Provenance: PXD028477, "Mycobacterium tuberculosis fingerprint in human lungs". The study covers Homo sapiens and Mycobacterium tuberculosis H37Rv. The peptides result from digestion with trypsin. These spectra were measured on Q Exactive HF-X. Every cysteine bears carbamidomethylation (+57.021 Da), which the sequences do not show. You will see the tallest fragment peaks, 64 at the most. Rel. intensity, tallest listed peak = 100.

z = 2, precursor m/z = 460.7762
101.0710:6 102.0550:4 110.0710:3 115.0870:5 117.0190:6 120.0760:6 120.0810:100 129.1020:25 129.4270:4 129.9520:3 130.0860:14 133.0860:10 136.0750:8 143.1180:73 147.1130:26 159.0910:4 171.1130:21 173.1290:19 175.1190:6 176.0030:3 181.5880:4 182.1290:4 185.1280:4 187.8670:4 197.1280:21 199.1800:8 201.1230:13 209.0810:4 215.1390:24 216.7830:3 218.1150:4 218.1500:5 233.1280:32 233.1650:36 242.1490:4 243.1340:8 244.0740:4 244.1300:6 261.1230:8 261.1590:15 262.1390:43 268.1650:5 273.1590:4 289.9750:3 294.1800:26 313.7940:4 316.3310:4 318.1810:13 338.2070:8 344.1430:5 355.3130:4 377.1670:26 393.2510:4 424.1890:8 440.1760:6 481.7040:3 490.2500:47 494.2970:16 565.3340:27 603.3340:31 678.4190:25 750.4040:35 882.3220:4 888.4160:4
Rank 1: ELLATVFK
Confidence: secure
Alternatives: nothing close
Elemental formula: C44H73N9O12; Monoisotopic mass: 919.5379 Da; Share of listed intensity explained: 34%; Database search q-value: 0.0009; Taxon: Mycobacterium tuberculosis; Observed mass: 919.538 Da
Annotation:
  120.0810 imm F
  565.3340 y5
  147.1130 y1
  294.1800 y2
  129.1020 y1-18
  678.4190 y6
  215.1390 a2
  494.2970 y4
  130.0860 y1-17
  243.1340 b2
  338.2070 b3-18
  393.2510 y3
  102.0550 a1
Probable co-eluting peptide: GLFIIDDK/2 at m/z 460.76, with b2 171.1130, y2 262.1390, b3 318.1810, y3 377.1670, y4 490.2500, y5 603.3340, y6 750.4040